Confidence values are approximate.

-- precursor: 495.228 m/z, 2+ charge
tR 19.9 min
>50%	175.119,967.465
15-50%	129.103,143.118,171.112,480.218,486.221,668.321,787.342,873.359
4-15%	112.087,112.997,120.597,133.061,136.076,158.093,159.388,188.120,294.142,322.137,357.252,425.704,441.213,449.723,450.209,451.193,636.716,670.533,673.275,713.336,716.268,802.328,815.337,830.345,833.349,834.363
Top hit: VAEFSC[Carbamidomethyl]VR, carrying a sodium ion in place of a proton (+21.982 Da) at an undetermined site
Assignment confidence: strong, 90%
Measured neutral mass: 988.441 Da
Ions assigned:
| m/z | ion |
|---|---|
| 175.12 | y1 |
| 668.32 | y5 |
| 171.11 | b2 |
| 322.14 | b3 |
| 716.27 | b6 |
| 815.34 | b7 |
| 158.09 | y1-NH3 |
| 873.36 | y7-NH3 |
| 451.19 | b4-H2O |
| 143.12 | a2 |
| 294.14 | a3 |
| 787.34 | a7 |
| 486.22 | parent-H2O++ |
| 112.09 | imm R-NH3 |

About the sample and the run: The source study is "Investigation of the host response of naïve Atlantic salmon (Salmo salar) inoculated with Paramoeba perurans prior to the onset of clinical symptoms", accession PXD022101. The sample was sourced from Salmo salar. Conditions of this sample: material: blood serum. Proteins were digested with trypsin. How were the spectra acquired? On Q Exactive, using HCD.